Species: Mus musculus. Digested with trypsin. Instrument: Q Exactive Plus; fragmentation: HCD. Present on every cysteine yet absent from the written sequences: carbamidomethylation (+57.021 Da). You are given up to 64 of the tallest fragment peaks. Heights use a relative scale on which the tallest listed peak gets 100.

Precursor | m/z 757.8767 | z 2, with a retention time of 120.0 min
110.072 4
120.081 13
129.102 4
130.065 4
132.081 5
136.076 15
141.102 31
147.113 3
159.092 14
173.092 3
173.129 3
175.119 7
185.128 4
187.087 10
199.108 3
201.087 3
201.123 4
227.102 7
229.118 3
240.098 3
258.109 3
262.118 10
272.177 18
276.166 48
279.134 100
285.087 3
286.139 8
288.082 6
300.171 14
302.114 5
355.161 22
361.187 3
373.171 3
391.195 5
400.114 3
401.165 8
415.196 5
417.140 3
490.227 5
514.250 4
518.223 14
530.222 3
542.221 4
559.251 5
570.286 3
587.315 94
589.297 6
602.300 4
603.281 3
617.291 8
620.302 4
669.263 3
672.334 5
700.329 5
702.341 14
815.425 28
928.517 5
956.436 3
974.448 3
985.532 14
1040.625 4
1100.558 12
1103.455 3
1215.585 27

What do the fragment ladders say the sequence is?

Precursor at m/z 757.8767 and 2+, hence neutral mass 1513.739 Da.

In the y series, reading runs from the C-terminus and begins at water plus a proton (19.018):
y1 175.119: +156.101 = R
y2 276.166: +101.047 = T
y3 391.195: +115.029 = D
y5 587.315: +196.120 = a gap consistent with P + V
y6 702.341: +115.026 = D
y7 815.425: +113.084 = L/I
y8 928.517: +113.092 = L/I
y9 985.532: +57.015 = G
y10 1100.558: +115.026 = D
y11 1215.585: +115.027 = D
Last y -> MH+ (whole peptide): 299.16 = a gap consistent with L/I + W

b series, N-terminal end first, starting from the mass of a proton (1.007):
b2 300.171: +299.164 = a gap consistent with L/I + W
b3 415.196: +115.025 = D
b4 530.222: +115.026 = D
b6 700.329: +170.107 = a gap consistent with A + V, or G + L/I

Result: [gap 299.164]DDGLLD[gap 196.120]DTR, incomplete where a mass is shown. L = Leu or Ile.

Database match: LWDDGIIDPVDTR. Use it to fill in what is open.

The gap of 299.164 is LW, calculated 299.163.
The gap of 196.120 is PV, calculated 196.121.
Total: 1513.741 Da calculated, 1513.739 Da from the precursor.

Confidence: near certain
Annotation: 175.119 y1+, 276.166 y2+, 391.195 y3+, 587.315 y5+, 702.341 y6+, 815.425 y7+, 928.517 y8+, 985.532 y9+, 1100.558 y10+, 1215.585 y11+, 300.171 b2+, 415.196 b3+, 530.222 b4+, 700.329 b6+, 570.286 y5-NH3+, 272.177 a2+, 672.334 a6+, 201.123 internal ID-CO, 229.118 internal ID, 286.139 internal DGI, 288.082 internal DDG, 302.114 internal WD, 401.165 internal DDGI, 417.140 internal WDD, 159.092 Imm-W